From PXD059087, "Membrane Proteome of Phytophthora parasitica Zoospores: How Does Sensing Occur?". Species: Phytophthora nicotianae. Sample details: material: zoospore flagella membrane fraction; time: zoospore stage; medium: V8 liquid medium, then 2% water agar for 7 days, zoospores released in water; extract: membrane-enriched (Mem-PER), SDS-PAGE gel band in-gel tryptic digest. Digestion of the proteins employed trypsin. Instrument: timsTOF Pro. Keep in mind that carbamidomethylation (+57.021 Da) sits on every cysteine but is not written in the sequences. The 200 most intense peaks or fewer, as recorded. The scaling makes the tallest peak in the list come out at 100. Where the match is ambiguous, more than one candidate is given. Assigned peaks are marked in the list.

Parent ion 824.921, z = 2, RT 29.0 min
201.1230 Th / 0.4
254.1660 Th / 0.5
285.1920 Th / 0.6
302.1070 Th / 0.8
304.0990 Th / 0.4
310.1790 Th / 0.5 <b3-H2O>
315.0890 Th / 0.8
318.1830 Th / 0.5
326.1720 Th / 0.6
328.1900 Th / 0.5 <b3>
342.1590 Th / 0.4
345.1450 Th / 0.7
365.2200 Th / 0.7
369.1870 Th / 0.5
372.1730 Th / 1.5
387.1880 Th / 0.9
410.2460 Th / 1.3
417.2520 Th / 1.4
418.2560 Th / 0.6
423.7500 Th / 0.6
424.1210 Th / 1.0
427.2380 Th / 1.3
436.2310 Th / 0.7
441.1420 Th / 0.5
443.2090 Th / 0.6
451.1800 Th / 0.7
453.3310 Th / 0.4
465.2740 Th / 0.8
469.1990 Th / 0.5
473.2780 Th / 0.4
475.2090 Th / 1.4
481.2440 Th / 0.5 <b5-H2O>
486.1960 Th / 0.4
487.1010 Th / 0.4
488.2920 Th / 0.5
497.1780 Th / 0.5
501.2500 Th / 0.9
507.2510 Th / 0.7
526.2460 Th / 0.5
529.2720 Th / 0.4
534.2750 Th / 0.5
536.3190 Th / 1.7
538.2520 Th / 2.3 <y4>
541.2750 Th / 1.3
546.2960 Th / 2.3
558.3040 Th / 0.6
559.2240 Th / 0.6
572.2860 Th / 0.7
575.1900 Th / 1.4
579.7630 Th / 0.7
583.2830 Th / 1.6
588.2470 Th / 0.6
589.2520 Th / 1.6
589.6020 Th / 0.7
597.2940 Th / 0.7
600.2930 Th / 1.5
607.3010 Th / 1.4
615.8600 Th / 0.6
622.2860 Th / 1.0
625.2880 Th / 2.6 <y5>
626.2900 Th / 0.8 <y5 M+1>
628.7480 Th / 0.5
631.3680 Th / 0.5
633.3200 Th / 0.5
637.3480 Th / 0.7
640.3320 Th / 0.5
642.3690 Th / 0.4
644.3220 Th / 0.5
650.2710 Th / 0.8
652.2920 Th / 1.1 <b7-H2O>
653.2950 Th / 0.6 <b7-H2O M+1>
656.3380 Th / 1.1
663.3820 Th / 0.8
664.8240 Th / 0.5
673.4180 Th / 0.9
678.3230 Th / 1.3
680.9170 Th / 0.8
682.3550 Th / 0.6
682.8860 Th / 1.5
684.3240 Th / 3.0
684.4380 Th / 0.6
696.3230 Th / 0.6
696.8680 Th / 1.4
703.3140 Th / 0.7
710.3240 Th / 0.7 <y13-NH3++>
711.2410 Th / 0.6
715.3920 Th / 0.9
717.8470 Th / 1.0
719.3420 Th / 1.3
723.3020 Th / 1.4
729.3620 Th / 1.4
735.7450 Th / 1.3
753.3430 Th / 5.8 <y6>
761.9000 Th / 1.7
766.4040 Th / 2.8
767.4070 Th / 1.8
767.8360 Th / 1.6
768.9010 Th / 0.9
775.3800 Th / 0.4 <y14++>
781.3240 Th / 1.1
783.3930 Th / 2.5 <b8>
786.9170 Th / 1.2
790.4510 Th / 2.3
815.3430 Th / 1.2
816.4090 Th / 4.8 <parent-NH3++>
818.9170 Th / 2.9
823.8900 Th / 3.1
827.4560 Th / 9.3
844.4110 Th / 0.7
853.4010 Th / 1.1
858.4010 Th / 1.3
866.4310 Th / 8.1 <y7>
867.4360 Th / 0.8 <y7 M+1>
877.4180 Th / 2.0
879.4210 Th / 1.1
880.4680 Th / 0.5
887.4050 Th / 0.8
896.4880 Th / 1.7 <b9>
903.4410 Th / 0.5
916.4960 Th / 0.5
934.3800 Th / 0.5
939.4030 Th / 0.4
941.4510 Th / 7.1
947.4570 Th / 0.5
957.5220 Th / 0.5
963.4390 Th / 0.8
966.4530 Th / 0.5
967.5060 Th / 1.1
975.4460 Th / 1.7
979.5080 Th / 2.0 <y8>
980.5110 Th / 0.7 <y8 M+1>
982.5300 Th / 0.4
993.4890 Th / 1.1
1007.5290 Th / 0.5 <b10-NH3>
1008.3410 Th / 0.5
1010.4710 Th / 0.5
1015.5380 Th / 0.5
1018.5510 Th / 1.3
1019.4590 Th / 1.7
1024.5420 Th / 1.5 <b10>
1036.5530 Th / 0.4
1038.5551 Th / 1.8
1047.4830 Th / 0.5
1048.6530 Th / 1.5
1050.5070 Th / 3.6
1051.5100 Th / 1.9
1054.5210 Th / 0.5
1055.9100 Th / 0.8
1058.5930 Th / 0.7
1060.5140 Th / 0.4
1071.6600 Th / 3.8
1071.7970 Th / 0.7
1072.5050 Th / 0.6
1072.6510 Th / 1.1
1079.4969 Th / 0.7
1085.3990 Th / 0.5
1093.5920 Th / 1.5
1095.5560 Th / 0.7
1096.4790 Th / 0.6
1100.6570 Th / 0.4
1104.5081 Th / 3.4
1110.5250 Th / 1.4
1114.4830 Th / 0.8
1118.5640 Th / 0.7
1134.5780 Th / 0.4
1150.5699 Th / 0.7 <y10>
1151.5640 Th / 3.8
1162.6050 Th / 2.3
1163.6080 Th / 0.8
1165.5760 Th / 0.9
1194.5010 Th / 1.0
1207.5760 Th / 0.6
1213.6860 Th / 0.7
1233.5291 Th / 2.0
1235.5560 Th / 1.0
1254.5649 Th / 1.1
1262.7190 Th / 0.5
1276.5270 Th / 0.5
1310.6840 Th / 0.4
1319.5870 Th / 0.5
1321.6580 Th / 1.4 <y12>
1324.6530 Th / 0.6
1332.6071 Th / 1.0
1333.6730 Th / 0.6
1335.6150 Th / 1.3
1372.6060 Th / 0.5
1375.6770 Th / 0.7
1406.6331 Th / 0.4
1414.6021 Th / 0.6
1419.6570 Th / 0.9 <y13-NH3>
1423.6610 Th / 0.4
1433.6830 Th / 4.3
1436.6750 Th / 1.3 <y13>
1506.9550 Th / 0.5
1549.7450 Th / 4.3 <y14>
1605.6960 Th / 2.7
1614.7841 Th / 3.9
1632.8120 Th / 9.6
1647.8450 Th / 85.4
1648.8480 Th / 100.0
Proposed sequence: VLDGNGNIIQSEFDK (0.90)
Calculated monoisotopic mass: 1647.8104 Da
Intensity explained: 11%
Bond coverage: 9 of 14
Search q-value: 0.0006
Observed mass: 1647.827 Da
Order not fixed by the main ion series: G4-N5, G6-N7, E12-K15
Likely interfering peptide: VFAVEYDDGIDGPPR, 2+, precursor 825.40. Ions: b3 (318.1830), b4 (417.2520), y5 (541.2750), b5 (546.2960), y12 (1332.6071)